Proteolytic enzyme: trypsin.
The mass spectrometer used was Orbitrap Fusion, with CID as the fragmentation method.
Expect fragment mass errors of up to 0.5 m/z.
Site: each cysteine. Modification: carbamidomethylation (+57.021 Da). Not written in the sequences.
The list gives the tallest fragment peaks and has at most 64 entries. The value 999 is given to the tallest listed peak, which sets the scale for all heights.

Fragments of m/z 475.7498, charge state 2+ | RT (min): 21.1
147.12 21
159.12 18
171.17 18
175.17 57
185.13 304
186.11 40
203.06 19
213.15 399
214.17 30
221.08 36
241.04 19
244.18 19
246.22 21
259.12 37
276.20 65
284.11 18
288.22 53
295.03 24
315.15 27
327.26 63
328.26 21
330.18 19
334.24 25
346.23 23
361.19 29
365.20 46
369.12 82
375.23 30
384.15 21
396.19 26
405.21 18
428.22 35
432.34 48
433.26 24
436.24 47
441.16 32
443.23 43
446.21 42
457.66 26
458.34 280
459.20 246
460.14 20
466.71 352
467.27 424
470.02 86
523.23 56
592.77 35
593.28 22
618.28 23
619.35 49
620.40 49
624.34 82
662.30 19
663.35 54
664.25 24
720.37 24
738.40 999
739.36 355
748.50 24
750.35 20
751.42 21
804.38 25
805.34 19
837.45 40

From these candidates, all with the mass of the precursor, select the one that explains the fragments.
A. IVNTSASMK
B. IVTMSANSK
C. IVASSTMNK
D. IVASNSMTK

Chosen: A (IVNTSASMK). Matched b and y ions stand at 11 for A, 5 for B, 8 for C and 8 for D.

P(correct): 99%
Labelled peaks: 738.40 [y7]; 213.15 [b2]; 739.36 [y7 13C]; 466.71 [prec-H2O²⁺]; 185.13 [a2]; 624.34 [y6]; 327.26 [b3]; 523.23 [y5]; 436.24 [y4]; 365.20 [y3]; 837.45 [y8]; 428.22 [b4]; 804.38 [b8]; 720.37 [y7-H2O]; 147.12 [y1]